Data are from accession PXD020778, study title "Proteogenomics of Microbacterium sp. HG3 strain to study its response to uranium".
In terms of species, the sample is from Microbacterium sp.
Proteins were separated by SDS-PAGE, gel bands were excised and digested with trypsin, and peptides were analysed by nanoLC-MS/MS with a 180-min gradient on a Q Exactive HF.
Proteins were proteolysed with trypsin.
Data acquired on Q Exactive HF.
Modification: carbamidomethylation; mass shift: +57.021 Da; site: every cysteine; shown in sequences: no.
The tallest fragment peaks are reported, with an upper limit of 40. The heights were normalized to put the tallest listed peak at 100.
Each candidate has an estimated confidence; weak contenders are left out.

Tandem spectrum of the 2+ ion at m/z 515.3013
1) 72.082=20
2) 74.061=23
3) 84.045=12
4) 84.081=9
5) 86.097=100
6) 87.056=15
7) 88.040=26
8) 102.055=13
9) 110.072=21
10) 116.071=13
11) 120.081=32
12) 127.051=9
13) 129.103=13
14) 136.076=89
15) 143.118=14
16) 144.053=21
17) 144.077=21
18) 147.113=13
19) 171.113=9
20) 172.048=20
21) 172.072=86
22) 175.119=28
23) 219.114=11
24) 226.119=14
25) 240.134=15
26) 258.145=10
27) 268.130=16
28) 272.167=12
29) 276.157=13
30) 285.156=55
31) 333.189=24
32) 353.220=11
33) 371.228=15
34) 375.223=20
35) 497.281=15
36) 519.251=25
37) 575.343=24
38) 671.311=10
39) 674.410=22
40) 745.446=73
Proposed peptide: NGIAVTVVEK
Confidence in the match: near certain
Error: +1.4 ppm; Matched intensity: 60%; Bond coverage: 7 of 9; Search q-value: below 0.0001; Order not fixed by the main ion series: N1-G2, T6-V7
Peak labels: 72.082 [imm V]; 74.061 [imm T]; 84.045 [imm E-18]; 84.081 [imm K-17]; 86.097 [imm L/I]; 87.056 [a_1]; 102.055 [imm E]; 129.103 [y_1-18]; 143.118 [GI-28 internal]; 144.077 [a_2]; 147.113 [y_1]; 171.113 [GI internal]; 172.072 [b_2]; 258.145 [y_2-18]; 268.130 [b_3-17]; 276.157 [y_2]; 285.156 [b_3]; 371.228 [AVTV internal]; 375.223 [y_3]; 575.343 [y_5]; 674.410 [y_6]; 745.446 [y_7]